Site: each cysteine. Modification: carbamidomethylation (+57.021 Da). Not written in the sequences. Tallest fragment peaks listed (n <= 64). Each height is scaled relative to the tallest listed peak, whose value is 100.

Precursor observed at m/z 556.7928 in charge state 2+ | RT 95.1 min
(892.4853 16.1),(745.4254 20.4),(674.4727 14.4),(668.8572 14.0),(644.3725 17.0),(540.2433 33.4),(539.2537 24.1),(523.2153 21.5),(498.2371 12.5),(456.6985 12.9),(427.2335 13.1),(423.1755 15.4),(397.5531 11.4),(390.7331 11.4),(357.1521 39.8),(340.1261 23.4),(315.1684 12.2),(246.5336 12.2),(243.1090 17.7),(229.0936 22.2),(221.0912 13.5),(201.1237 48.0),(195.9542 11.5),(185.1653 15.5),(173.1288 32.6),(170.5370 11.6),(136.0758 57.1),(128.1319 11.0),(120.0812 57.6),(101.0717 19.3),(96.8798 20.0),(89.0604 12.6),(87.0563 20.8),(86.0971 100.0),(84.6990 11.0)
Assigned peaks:
ion	m/z
y5	644.3725
y6	745.4254
y7	892.4853
b2	221.0912
L/I immonium	86.0971
Q immonium	101.0717
F immonium	120.0812
Y immonium	136.0758
Candidate: YGFTQLLDR 90%
Modified residues: none
Molecular formula: C51H77N13O15
Calculated monoisotopic mass: 1111.5662 Da
Precursor mass error: +4.3 ppm
Matched intensity: 37%
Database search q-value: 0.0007
Organism: Saccharomyces cerevisiae

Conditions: Sample species: Saccharomyces cerevisiae. Recorded for this sample: treatment: anti-FLAG pull-down (bait Xrn1-FLAG); extract: SDS-PAGE in-gel tryptic digest. Proteins were digested with trypsin. The instrument was Q Exactive, and the fragmentation method was HCD.